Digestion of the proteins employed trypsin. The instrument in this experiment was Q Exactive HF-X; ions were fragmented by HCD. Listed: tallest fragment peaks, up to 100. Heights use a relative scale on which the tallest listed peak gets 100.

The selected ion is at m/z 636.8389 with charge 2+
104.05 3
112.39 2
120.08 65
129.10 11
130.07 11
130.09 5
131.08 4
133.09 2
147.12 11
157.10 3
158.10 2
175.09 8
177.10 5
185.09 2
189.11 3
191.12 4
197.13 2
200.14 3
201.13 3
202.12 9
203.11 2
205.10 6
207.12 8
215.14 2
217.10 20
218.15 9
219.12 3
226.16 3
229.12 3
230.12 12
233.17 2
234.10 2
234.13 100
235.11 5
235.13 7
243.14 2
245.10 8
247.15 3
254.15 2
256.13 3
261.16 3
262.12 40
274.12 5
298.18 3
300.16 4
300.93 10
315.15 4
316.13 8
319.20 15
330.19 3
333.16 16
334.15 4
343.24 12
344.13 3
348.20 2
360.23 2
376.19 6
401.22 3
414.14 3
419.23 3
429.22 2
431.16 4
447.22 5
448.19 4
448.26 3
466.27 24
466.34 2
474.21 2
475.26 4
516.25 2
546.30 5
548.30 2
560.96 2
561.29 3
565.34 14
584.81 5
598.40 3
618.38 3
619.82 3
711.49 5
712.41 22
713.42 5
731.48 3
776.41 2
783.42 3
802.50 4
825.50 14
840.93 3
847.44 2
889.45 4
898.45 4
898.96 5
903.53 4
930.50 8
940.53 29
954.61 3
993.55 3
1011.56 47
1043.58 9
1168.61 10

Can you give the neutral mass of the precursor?
Multiplying (m/z − 1.00728) by 2 gives a neutral mass of 1271.663 Da.

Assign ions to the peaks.
147.12 -> y1 +K, 218.15 -> y2 +A, 319.20 -> y3 +T, 466.27 -> y4 +F, 565.34 -> y5 +V, 712.41 -> y6 +F, 825.50 -> y7 +L, 940.53 -> y8 +D, 1011.56 -> y9 +A, 262.12 -> b2 +NF, 333.16 -> b3 +A, 448.19 -> b4 +D, 129.10 -> y1-H2O, 130.09 -> y1-NH3, 200.14 -> y2-H2O, 201.13 -> y2-NH3, 448.26 -> y4-H2O, 348.20 -> y6-NH3++, 993.55 -> y9-H2O, 245.10 -> b2-NH3, 315.15 -> b3-H2O, 316.13 -> b3-NH3, 431.16 -> b4-NH3, 234.13 -> a2, 191.12 -> int(FA-CO), 219.12 -> int(FA), 229.12 -> int(DL), 233.17 -> int(LF-CO), 247.15 -> int(FV), 261.16 -> int(LF), 300.16 -> int(ADL), 334.15 -> int(FAD), 360.23 -> int(LFV), 376.19 -> int(DLF), 419.23 -> int(VFTA), 475.26 -> int(DLFV), 120.08 -> immonium F

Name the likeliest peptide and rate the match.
{"NFADLFVFTAK": 0.90}
Apparently also in the isolation window: GFLGSVIAAIPVK/2 at m/z 636.40, with 205.10 -> b2, 343.24 -> y3, 598.40 -> y6, 711.49 -> y7, 954.61 -> y10